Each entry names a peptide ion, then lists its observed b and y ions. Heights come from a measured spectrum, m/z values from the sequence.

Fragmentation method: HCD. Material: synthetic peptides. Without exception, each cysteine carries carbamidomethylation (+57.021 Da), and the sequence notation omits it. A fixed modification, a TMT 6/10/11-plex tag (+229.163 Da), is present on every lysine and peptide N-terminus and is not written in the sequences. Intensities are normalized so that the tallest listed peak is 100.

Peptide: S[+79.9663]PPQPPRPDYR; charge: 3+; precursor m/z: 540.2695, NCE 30
175.1190 5 y1
338.1823 100 y2
397.1686 28 b1
450.7379 3 y7(2+)
535.2733 2 b7(2+)
550.2620 1 y4
563.2936 5 y9(2+)
611.8200 43 y10(2+)
641.3132 72 b9(2+)
719.3327 3 b4
722.8448 1 b10(2+)

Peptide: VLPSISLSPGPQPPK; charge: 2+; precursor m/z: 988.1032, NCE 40
329.2386 100 b1
376.2757 71 y1
442.3227 64 b2
473.3285 37 y2
539.3754 2 b3
570.3813 75 y3
626.4075 15 b4
739.4915 8 b5
795.4926 4 y5
826.5236 12 b6
852.5141 3 y6
939.6076 4 b7
949.5668 9 y7
1026.6396 6 b8
1036.5989 2 y8
1180.7139 1 b10

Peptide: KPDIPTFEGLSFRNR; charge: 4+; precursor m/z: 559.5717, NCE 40
175.1190 12 y1
289.1619 4 y2
294.2177 15 b1(2+)
296.6693 2 y4(2+)
340.1854 2 y5(2+)
396.7274 1 y6(2+)
400.2575 100 b3(2+)
425.2381 19 y7(2+)
456.7996 24 b4(2+)
489.7594 3 y8(2+)
505.3260 6 b5(2+)
555.8498 19 b6(2+)
563.2936 5 y9(2+)
587.4281 7 b1
592.3314 1 y4
613.8174 6 y10(2+)
629.3840 6 b7(2+)
662.3439 43 y11(2+)
679.3634 4 y5
687.7227 3 b14(3+)
693.9053 3 b8(2+)
718.8859 25 y12(2+)
722.4160 7 b9(2+)
776.3994 3 y13(2+)
799.5078 8 b3
824.9257 12 y14(2+)
849.4689 5 y7
912.5919 3 b4
978.5115 2 y8
1125.5800 2 y9
1226.6277 2 y10
1323.6804 3 y11

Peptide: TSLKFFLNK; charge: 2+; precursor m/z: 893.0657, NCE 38
331.2179 50 b1
376.2757 100 y1
418.2499 54 b2
444.7996 7 b4(2+)
490.3187 86 y2
518.3338 10 b5(2+)
531.3340 37 b3
591.8680 22 b6(2+)
603.4027 58 y3
627.9023 20 y6(2+)
648.4100 13 b7(2+)
684.4444 13 y7(2+)
705.4315 19 b8(2+)
727.9604 42 y8(2+)
750.4711 58 y4
888.5919 95 b4
897.5396 71 y5
1035.6603 47 b5
1182.7288 42 b6
1254.7975 23 y6
1295.8127 26 b7
1367.8815 7 y7
1409.8557 25 b8
1454.9136 17 y8

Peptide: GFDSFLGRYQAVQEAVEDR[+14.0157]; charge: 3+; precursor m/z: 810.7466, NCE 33
189.1346 100 y1
287.1917 6 b1
304.1616 66 y2
433.2041 3 y3
434.2601 5 b2
532.2725 4 y4
549.2870 60 b3
555.3007 13 b8(2+)
603.3097 15 y5
636.3190 4 b4
732.3522 5 y6
736.3802 10 b11(2+)
767.8840 3 y13(2+)
783.3875 15 b5
785.9144 8 b12(2+)
849.9437 7 b13(2+)
860.4108 12 y7
896.4716 8 b6
914.4650 13 b14(2+)
941.4763 33 y16(2+)
949.9836 13 b15(2+)
959.4792 9 y8
999.5178 12 b16(2+)
1030.5164 7 y9
1064.0391 11 b17(2+)
1072.5240 4 y18(2+)
1321.6383 5 y11